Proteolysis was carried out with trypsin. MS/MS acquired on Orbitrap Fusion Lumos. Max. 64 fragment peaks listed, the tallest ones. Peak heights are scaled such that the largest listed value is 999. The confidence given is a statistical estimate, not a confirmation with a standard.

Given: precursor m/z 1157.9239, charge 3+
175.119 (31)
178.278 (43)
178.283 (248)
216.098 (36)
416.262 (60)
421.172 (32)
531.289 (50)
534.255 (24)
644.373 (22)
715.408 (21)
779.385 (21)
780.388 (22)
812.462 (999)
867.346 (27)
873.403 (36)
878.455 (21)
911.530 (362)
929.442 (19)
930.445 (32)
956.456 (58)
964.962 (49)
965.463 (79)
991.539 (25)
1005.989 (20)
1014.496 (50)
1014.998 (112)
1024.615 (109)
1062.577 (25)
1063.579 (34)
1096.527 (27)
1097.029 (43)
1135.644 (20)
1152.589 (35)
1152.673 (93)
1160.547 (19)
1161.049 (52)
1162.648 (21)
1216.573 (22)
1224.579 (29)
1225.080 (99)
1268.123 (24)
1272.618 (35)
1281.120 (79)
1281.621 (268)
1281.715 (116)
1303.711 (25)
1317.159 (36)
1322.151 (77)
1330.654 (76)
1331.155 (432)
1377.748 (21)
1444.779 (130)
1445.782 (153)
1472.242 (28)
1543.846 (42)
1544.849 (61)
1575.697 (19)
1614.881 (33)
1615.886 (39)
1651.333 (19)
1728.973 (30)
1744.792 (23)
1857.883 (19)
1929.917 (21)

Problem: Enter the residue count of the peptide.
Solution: It has 32 residues.

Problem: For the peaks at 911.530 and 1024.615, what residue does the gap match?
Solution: They sit 113.085 apart, and that matches leucine or isoleucine (L/I) (residue mass 113.084).

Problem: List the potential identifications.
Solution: SQSSNDTFPTAMHVAAVLAVYEQLVPALDQLR - 99%

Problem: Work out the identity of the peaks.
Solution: y(7) = 812.462; y(8) = 911.530; y(12) M+1 = 1445.782; y(12) = 1444.779; y(11) = 1281.715; b(20)(2+) M+1 = 1014.998; y(9) = 1024.615; y(10) = 1152.673; b(19)(2+) M+1 = 965.463; b(24)(2+) = 1281.120; b(25)-NH3(2+) = 1322.151; b(25)(2+) = 1330.654; y(13) M+1 = 1544.849; y(3) = 416.262; b(19)-NH3(2+) = 956.456; b(20)(2+) = 1014.496; y(4) = 531.289; b(19)(2+) = 964.962; y(13) = 1543.846; y(14) M+1 = 1615.886; b(2) = 216.098; b(24)-NH3(2+) = 1272.618; y(14) = 1614.881; int. YEQ = 421.172; y(1) = 175.119; b(23)(2+) = 1224.579; b(8) = 867.346; int. YEQL = 534.255; b(17) = 1744.792; y(5) = 644.373; y(6) = 715.408; b(20)-NH3(2+) = 1005.989; y(10)-NH3 = 1135.644; b(18)(2+) = 929.442; b(18) = 1857.883; b(22)(2+) = 1160.547

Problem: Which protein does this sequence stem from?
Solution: Fumarate hydratase class II (fumC, P07343), residues 135 to 166.

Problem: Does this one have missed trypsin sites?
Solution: The peptide contains none.